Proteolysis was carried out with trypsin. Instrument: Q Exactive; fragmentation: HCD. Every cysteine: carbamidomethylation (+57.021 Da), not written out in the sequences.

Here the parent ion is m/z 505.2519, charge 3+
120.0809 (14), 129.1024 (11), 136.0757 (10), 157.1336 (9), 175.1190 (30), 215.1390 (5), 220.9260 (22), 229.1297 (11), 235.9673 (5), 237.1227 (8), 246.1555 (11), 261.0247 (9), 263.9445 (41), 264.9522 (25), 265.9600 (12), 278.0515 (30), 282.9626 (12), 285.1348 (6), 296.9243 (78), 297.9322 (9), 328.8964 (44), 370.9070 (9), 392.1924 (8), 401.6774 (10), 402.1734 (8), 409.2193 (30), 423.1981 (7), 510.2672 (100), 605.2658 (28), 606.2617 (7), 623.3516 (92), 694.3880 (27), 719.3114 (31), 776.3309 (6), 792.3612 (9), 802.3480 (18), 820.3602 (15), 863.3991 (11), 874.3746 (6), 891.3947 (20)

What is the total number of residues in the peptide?
13 amino acid residues.

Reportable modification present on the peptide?
No, there is none to report.

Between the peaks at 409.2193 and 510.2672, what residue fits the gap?
The gap comes to 101.0479. The residue that fits is threonine (T), residue mass 101.0477.

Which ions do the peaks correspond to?
y1 +R (175.1190) | y2 +A (246.1555) | y3 +Y (409.2193) | y4 +T (510.2672) | y5 +I (623.3516) | y6 +A (694.3880) | b5 (605.2658) | b6 +N (719.3114) | b7 +T (820.3602) | b8 +A (891.3947) | y2-17 (229.1297) | y3-17 (392.1924) | b3-17 (402.1734) | b7-18 (802.3480) | b7-18(2+) (401.6774) | b8-17 (874.3746) | a7 (792.3612) | a8 (863.3991) | IT internal (215.1390) | imm. F (120.0809) | imm. Y (136.0757)

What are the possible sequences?
FRDADNTAITYAR
Posterior probability: 99%

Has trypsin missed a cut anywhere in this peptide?
1 missed: after R2.

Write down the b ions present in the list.
b5, b6, b7 and b8.

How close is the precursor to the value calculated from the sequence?
The calculated m/z is 505.2513, so the error is +1.2 ppm.